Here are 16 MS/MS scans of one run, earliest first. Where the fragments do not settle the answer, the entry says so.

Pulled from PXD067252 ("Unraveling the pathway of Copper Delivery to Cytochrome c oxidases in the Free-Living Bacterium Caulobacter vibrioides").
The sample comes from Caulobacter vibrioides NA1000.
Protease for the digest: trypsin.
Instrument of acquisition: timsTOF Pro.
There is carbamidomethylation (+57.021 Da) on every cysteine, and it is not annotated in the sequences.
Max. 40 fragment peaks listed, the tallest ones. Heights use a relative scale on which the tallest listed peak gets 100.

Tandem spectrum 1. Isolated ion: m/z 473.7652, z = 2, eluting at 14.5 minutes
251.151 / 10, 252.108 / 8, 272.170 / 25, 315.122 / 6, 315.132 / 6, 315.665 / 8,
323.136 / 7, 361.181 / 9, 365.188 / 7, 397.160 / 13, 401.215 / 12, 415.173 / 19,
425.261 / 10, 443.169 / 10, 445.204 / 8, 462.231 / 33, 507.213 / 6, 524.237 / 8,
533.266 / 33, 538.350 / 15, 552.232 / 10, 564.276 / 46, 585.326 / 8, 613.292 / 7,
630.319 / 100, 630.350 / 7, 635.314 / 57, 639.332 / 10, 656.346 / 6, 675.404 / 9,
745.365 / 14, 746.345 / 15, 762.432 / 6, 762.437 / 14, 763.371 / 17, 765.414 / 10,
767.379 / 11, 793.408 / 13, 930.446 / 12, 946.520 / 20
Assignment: SPSHLLHR (fairly confident)
Mass error: +1.5 ppm
Explained intensity: 10%
Neutral mass: 945.516 Da
Interpreted peaks:
mz,ion
425.261,y3+
538.350,y4+
675.404,y5+
762.437,y6+
946.520,prec+

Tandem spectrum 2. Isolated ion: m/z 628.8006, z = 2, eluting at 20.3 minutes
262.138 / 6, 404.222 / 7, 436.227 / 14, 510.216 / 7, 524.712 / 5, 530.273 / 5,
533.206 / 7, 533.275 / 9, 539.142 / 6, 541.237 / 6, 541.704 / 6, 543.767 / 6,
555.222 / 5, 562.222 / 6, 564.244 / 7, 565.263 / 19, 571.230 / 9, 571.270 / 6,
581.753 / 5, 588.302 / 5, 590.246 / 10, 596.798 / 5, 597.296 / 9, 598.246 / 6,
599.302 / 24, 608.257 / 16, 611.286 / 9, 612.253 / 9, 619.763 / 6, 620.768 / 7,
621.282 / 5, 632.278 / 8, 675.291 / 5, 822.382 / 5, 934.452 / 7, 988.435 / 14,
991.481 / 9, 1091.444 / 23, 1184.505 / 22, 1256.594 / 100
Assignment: AGHGLLDM(+15.99)PSDK (fairly confident)
Mass error: -0.0 ppm
Explained intensity: 32%
Neutral mass: 1255.587 Da
Interpreted peaks:
mz,ion
262.138,y2+
436.227,b5+
596.798,prec-CH4SO++
934.452,y8+
991.481,y9+
1256.594,prec+

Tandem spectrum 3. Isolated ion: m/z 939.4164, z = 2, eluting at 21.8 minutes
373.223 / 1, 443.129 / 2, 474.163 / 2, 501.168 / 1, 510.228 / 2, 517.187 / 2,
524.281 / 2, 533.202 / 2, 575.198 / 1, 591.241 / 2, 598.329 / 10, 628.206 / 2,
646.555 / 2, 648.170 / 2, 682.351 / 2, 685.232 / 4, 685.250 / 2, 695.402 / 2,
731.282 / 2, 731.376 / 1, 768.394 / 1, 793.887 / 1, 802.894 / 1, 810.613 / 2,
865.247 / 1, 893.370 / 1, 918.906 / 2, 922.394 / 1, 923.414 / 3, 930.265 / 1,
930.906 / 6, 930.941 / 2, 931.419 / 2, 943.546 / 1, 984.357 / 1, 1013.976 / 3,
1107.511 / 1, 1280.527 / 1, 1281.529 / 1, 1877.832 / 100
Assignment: CDSHQGHVFPDGPAPTR (fairly confident)
Mass error: -4.9 ppm
Explained intensity: 72%
Neutral mass: 1876.818 Da
Interpreted peaks:
mz,ion
373.223,y3+
524.281,y5-NH3+
598.329,y6+
628.206,b5+
685.232,b6+
930.906,prec-NH3++
1280.527,b11+
1281.529,b11+ iso1
1877.832,prec+

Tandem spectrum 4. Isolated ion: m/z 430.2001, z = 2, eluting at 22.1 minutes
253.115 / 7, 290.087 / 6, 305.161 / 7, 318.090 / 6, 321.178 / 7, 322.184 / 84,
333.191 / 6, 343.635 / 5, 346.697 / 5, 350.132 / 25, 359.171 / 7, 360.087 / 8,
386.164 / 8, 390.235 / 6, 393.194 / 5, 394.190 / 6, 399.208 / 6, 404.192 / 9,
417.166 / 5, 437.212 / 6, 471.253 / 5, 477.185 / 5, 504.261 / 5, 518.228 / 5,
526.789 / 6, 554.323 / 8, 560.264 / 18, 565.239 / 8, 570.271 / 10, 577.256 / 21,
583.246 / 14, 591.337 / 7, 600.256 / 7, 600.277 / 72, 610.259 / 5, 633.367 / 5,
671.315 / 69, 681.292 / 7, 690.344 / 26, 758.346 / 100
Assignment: TSAYDFR (confident)
Mass error: -1.8 ppm
Explained intensity: 60%
Neutral mass: 858.386 Da
Interpreted peaks:
mz,ion
305.161,y2-NH3+
322.184,y2+
350.132,internal AYD
437.212,y3+
583.246,y4-NH3+
600.277,y4+
671.315,y5+
758.346,y6+

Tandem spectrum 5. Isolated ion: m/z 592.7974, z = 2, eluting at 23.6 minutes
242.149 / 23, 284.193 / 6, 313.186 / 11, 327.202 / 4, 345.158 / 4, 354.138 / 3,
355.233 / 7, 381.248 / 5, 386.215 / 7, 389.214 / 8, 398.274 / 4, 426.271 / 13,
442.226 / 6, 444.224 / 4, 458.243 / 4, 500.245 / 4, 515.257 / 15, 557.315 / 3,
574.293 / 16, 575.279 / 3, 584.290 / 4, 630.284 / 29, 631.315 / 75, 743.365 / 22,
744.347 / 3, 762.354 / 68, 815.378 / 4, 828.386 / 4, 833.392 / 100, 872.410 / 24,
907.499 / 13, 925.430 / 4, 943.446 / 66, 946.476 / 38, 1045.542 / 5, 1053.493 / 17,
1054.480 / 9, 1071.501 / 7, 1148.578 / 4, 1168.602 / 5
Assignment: LQAELDENRP (confident)
Mass error: -2.6 ppm
Explained intensity: 37%
Neutral mass: 1183.580 Da
Interpreted peaks:
mz,ion
242.149,b2+
313.186,b3+
386.215,y3+
442.226,b4+
515.257,y4+
584.290,prec-NH3++
630.284,y5+
743.365,y6+
872.410,y7+
925.430,y8-H2O+
943.446,y8+
1053.493,y9-H2O+
1054.480,y9-NH3+
1071.501,y9+

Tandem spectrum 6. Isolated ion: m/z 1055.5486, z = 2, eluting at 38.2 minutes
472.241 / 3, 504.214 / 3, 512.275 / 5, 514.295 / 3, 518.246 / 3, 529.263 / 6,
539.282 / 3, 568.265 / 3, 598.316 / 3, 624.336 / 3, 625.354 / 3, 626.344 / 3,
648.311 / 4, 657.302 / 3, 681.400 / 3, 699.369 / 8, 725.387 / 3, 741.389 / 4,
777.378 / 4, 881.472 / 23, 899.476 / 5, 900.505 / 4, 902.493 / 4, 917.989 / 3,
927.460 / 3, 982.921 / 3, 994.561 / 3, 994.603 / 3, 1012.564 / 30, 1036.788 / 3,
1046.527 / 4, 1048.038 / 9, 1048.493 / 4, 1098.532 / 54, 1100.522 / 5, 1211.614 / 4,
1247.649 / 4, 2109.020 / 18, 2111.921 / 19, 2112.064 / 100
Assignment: GVLSAEAASILPPGAQQPTM(+15.99)R (tentative)
Neutral mass: 2109.083 Da
Interpreted peaks:
mz,ion
539.282,b6-H2O+
648.311,y5+
699.369,b8+
881.472,b10-H2O+
899.476,b10+
994.561,b11-H2O+
1012.564,b11+
1098.532,y10+
1211.614,y11+

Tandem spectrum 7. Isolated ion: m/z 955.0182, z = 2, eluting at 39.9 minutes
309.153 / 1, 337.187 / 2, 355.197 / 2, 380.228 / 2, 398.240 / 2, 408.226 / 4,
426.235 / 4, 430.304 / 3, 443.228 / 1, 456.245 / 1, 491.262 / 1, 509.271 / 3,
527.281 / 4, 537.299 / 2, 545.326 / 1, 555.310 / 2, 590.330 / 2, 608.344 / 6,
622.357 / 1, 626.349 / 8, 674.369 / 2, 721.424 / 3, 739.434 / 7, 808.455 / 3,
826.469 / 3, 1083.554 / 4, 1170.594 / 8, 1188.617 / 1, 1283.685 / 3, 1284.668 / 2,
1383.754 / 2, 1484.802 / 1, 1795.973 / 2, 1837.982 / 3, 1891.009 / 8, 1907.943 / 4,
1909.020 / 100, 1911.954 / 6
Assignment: LLAQIDKDFGSLDAFKK (fairly confident)
Mass error: -7.2 ppm
Explained intensity: 14%
Neutral mass: 1908.022 Da
Interpreted peaks:
mz,ion
590.330,y5-H2O+
608.344,y5+
721.424,y6+
808.455,y7+
1170.594,b11-H2O+
1188.617,b11+
1283.685,b12-H2O+
1284.668,b12-NH3+
1795.973,y16+

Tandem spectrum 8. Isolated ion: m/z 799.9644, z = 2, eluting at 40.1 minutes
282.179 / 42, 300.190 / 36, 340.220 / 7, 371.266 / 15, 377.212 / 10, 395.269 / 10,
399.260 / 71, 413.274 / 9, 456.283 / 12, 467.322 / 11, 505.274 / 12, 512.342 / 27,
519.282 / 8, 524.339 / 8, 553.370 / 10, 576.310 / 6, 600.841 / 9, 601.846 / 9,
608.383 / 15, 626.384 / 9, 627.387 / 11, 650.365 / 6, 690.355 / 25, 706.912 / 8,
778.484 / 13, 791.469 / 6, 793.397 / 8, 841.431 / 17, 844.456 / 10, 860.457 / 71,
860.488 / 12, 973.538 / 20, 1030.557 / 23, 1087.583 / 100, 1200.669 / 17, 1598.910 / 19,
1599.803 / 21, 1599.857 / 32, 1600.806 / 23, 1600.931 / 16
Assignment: VSIVIGGLGLNAQTTR (confident)
Mass error: -0.6 ppm
Explained intensity: 71%
Neutral mass: 1597.914 Da
Interpreted peaks:
mz,ion
282.179,b3-H2O+
300.190,b3+
371.266,a4+
377.212,y3+
399.260,b4+
413.274,internal SIVI
505.274,y4+
512.342,b5+
576.310,y5+
600.841,y12++
608.383,b7-H2O+
626.384,b7+
650.365,y13++
690.355,y6+
706.912,y14++
778.484,b9-H2O+
860.457,y8+
973.538,y9+
1030.557,y10+
1087.583,y11+
1200.669,y12+
1598.910,prec+

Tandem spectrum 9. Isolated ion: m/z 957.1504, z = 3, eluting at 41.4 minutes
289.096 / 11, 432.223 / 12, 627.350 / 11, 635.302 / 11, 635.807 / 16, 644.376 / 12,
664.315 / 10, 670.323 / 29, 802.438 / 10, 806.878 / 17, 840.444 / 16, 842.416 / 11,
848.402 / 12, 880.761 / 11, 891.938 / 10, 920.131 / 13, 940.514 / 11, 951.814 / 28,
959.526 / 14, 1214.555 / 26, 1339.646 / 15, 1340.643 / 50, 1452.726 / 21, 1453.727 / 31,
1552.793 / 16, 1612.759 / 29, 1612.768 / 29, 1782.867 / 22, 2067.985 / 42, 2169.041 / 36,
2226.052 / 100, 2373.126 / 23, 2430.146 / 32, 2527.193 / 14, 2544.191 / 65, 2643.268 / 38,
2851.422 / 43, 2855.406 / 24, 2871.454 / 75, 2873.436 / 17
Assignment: ILVNGFGTGVEVAPAMVHGGPFPSTSDGR (fairly confident)
Mass error: +2.3 ppm
Explained intensity: 52%
Neutral mass: 2868.429 Da
Interpreted peaks:
mz,ion
627.350,b6-NH3+
644.376,b6+
802.438,b8+
806.878,y16++
848.402,y8-H2O+
891.938,y18++
940.514,b10-H2O+
1214.555,y12+
1339.646,b28-NH3++
1612.759,y16+
1782.867,y18+
2067.985,y21+
2169.041,y22+
2226.052,y23+
2373.126,y24+
2430.146,y25+
2527.193,y26-NH3+
2544.191,y26+
2643.268,y27+

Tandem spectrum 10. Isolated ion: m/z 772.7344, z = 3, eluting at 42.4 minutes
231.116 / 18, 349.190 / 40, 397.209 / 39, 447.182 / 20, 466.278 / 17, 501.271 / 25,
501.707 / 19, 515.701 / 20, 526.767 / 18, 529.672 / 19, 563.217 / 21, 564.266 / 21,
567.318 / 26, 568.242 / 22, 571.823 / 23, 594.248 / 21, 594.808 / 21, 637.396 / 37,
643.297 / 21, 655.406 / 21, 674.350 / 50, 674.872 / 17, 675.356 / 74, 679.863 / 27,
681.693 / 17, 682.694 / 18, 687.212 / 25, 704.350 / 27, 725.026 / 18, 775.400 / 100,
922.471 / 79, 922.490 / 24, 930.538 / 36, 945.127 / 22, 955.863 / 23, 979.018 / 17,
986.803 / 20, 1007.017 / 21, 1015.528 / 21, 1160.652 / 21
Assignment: KVVTVQGAFTESFFTPEVAMK (fairly confident)
Mass error: -2.5 ppm
Explained intensity: 39%
Neutral mass: 2315.181 Da
Interpreted peaks:
mz,ion
349.190,y3+
397.209,internal PEVA
526.767,y9-NH3++
571.823,b11-H2O++
637.396,b6-H2O+
655.406,b6+
674.350,y6+
775.400,y7+
922.471,y8+
930.538,b9+

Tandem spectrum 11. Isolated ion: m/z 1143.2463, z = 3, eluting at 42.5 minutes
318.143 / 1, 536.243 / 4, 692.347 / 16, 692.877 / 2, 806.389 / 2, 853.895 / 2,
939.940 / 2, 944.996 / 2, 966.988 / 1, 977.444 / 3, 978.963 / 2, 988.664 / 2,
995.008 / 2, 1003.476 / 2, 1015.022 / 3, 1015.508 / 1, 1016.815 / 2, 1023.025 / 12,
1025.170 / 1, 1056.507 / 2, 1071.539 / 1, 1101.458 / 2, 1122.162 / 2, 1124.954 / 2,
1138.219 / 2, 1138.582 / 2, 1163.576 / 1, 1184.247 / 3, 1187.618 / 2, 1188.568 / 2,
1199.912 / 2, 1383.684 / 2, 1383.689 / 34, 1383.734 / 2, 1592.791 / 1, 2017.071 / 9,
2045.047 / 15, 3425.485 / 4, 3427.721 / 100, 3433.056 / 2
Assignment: SADYVKPSLILMGNEQQGLPPELAAACDVNVK (tentative)
Neutral mass: 3426.717 Da
Interpreted peaks:
mz,ion
536.243,b5+
692.347,y13++
1023.025,b19++
1071.539,b20++
1383.689,y13+
2045.047,b19+
3427.721,prec+

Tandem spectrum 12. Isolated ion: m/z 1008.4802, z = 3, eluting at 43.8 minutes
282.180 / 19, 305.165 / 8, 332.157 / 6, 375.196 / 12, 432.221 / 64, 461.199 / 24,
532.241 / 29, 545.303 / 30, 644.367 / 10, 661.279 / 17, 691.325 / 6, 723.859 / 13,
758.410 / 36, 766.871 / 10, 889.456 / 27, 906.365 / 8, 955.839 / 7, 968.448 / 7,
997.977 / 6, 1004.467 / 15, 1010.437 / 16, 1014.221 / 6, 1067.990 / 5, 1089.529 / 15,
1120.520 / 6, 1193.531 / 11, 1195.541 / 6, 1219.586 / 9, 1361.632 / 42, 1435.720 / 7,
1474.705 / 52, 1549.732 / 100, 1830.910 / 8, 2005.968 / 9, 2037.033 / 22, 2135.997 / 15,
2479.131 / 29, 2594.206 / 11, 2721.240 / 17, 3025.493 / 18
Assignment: VTAFMDEHVYPAIPAYEAEMNVLGAER (fairly confident)
Mass error: -0.6 ppm
Explained intensity: 68%
Neutral mass: 3022.419 Da
Interpreted peaks:
mz,ion
282.180,internal PAI
375.196,y3+
432.221,y4+
532.241,internal PAYEA
545.303,y5+
644.367,y6+
661.279,internal PAYEAE
691.325,y12++
758.410,y7+
889.456,y8+
1067.990,b19++
1089.529,y10+
1193.531,b10+
1361.632,b12+
1474.705,b13+
1549.732,y14+
1830.910,y17+
2479.131,b22+

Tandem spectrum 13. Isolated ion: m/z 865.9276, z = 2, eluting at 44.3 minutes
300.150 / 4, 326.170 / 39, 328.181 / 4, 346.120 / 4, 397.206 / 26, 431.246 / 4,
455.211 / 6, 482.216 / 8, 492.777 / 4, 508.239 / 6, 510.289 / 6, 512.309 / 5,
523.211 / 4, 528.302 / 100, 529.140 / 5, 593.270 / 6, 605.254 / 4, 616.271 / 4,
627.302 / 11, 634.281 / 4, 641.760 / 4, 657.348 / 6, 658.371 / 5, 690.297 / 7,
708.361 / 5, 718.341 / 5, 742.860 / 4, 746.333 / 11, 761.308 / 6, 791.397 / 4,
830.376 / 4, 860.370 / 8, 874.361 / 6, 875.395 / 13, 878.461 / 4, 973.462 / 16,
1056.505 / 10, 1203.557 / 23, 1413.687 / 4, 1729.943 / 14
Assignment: IPEDAGYGAVTEPLDAL (fairly confident)
Mass error: -0.2 ppm
Explained intensity: 64%
Neutral mass: 1729.841 Da
Interpreted peaks:
mz,ion
300.150,y3-H2O+
326.170,internal PLD
397.206,internal PLDA
431.246,y4+
455.211,b4+
508.239,b5-H2O+
510.289,y5-H2O+
528.302,y5+
657.348,y6+
718.341,a7+
746.333,b7+
973.462,b10+
1056.505,b11-H2O+
1203.557,b12+
1413.687,b14+

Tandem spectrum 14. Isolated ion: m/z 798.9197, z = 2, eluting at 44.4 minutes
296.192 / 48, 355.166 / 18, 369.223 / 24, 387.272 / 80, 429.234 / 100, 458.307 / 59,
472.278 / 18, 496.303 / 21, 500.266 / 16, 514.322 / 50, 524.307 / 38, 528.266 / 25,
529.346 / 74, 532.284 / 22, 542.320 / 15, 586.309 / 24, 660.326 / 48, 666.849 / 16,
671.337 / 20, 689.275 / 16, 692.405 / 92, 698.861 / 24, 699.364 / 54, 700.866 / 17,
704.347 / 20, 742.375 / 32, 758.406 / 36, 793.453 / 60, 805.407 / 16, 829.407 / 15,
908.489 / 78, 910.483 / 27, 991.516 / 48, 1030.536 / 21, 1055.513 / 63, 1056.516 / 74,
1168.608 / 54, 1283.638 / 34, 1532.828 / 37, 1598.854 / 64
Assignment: LSLDLM(+15.99)DTYAALVR (confident)
Mass error: +1.2 ppm
Explained intensity: 67%
Neutral mass: 1595.825 Da
Interpreted peaks:
mz,ion
296.192,b3-H2O+
387.272,y3+
429.234,b4+
458.307,y4+
514.322,a5+
524.307,b5-H2O+
528.266,y9++
529.346,y5+
542.320,b5+
671.337,b6-H2O+
692.405,y6+
698.861,y12++
742.375,y13++
793.453,y7+
908.489,y8+
991.516,y9-CH4SO+
1055.513,y9+
1056.516,y9+ iso1
1168.608,y10+
1283.638,y11+

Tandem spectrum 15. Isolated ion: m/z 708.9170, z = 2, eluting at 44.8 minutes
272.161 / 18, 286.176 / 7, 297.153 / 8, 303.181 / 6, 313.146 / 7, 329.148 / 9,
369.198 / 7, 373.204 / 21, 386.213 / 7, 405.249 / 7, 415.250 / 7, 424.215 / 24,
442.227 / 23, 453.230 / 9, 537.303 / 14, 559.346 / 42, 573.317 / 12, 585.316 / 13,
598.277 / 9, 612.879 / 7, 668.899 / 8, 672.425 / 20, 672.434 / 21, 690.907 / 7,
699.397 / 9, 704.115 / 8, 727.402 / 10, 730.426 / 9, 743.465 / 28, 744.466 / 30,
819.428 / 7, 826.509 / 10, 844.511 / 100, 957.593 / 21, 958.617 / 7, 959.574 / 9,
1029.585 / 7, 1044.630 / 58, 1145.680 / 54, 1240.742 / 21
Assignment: SALTSLTAIGLELK (confident)
Mass error: -2.9 ppm
Explained intensity: 64%
Neutral mass: 1415.819 Da
Interpreted peaks:
mz,ion
272.161,b3+
286.176,internal ALT
373.204,b4+
442.227,b5-H2O+
559.346,y5+
573.317,b6+
672.425,y6+
727.402,b8-H2O+
743.465,y7+
826.509,y8-H2O+
844.511,y8+
957.593,y9+
1044.630,y10+
1145.680,y11+
1240.742,y12-H2O+

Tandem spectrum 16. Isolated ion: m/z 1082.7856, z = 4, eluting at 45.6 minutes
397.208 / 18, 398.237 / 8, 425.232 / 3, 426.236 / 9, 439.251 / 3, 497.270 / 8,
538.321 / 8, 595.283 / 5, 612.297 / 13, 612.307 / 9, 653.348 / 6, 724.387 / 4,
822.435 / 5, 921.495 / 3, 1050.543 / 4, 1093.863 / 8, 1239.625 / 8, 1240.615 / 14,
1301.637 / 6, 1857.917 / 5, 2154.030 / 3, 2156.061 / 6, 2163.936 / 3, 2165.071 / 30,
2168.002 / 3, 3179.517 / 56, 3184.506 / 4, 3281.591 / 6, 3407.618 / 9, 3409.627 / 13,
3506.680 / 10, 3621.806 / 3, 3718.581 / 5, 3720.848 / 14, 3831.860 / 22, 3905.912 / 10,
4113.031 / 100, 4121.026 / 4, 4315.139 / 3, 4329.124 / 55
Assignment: TNPIADPIVEVPDTDAMSPLVHMDSTPEGAVTVWINRPDK (tentative)
Neutral mass: 4327.113 Da
Interpreted peaks:
mz,ion
397.208,internal PIAD
398.237,a4+
426.236,b4+
439.251,internal PIVE
497.270,b5+
538.321,internal PIVEV
612.297,b6+
612.307,y5-NH3+
822.435,b8+
921.495,b9+
1050.543,b10+
1239.625,y34+++
1301.637,y36+++
3179.517,y29+
3407.618,y31+
3506.680,y32+
3831.860,y35+
4113.031,y38+